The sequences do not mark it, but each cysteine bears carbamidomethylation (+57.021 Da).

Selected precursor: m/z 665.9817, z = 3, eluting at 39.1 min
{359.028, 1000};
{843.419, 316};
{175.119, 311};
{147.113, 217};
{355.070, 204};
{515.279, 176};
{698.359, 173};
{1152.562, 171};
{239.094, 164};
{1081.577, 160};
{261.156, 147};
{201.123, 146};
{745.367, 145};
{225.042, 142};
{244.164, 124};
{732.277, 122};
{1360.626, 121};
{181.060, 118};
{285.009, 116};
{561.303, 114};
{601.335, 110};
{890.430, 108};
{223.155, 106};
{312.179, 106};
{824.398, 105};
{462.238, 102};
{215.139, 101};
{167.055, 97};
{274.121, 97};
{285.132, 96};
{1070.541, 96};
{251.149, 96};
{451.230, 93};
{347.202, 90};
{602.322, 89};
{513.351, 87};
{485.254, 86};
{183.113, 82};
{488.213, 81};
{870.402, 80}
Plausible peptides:
* SGLNSLHM[Oxidation]AAQGDHVDTAR | 0.90
Calculated monoisotopic mass: 1994.9228 Da
Precursor mass error: +0.2 ppm
Intensity explained: 14%
Bond coverage: 6 of 18
Measured neutral mass: 1994.923 Da
Order taken from the database: S1-Q11, G12-D13, T17-A18
What each peak is: 175.119 -> y1 | 347.202 -> y3 | 462.238 -> y4 | 561.303 -> y5 | 698.359 -> y6 | 870.402 -> y8

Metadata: The sample was taken from Schistosoma mansoni. Recorded for this sample: material: male posterior third (back end); time: adult, 45 days after mouse infection; sex: male. Proteolysis: trypsin.